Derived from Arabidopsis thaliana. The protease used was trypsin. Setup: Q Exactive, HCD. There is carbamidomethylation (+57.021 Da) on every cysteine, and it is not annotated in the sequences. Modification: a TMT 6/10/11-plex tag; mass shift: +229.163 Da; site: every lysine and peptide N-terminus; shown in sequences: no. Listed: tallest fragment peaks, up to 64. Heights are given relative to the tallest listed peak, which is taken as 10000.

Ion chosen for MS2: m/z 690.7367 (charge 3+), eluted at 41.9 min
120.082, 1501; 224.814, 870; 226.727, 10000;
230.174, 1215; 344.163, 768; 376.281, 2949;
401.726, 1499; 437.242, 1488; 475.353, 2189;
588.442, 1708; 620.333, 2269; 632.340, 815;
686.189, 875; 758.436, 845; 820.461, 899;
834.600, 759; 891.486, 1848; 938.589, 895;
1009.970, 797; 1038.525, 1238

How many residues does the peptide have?
14 residues.

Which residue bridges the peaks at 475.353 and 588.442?
Subtraction gives 113.089, which matches the residue mass of leucine or isoleucine (L/I) (113.084).

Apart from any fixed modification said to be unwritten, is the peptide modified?
Yes, list oxidation on M7.

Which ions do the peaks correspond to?
376.28 is y1 +K | 475.35 is y2 +V | 588.44 is y3 +L | 620.33 is b3 +EFN | 820.46 is b5 +VT | 891.49 is b6 +A | 1038.53 is b7 +M[Oxidation] | 120.08 is immonium F | 230.17 is intact tag

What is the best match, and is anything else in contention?
* EFNVTAM[Oxidation]PTFVLVK - secure, 99%

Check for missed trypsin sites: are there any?
None were missed.